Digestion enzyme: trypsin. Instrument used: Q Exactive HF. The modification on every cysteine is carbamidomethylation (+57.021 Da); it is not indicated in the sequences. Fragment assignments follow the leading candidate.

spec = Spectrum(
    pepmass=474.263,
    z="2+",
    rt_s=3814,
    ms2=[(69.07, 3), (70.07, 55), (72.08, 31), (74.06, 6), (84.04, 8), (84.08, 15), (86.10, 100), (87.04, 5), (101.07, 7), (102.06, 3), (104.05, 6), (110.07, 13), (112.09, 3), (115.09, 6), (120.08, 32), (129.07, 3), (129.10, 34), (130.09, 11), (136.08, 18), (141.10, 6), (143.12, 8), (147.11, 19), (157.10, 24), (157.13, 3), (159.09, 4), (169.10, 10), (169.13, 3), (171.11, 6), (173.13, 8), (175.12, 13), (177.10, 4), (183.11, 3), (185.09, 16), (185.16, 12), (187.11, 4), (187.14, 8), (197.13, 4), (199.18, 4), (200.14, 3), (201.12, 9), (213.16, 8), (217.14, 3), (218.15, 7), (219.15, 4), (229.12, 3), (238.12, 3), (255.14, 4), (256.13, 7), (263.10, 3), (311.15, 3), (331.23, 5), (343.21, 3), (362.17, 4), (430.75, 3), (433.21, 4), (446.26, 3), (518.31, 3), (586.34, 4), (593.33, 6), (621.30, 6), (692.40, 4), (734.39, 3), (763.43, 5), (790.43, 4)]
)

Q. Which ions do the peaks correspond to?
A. y1 +K 147.11 | y2 +A 218.15 | y3 +I 331.23 | y4 +D 446.26 | y5 +F 593.33 | y6 +V 692.40 | y7 +A 763.43 | y8 2+ +P 430.75 | b2 +SP 185.09 | b3 +A 256.13 | y1-H2O 129.10 | y1-NH3 130.09 | y2-H2O 200.14 | y2-NH3 201.12 | b3-H2O 238.12 | a2 157.10 | PA-CO internal 141.10 | AV-CO internal 143.12 | PA internal 169.10 | AV internal 171.11 | DI internal 229.12 | FD internal 263.10 | VFD internal 362.17 | AVFD internal 433.21 | P immonium 70.07 | V immonium 72.08 | K-NH3 immonium 84.08 | L/I immonium 86.10 | F immonium 120.08

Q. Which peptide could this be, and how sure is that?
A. SPAVFDIAK (confidence 99%)

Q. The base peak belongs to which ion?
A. Ion L/I immonium is the peak at m/z 86.10: the immonium ion of leucine or isoleucine.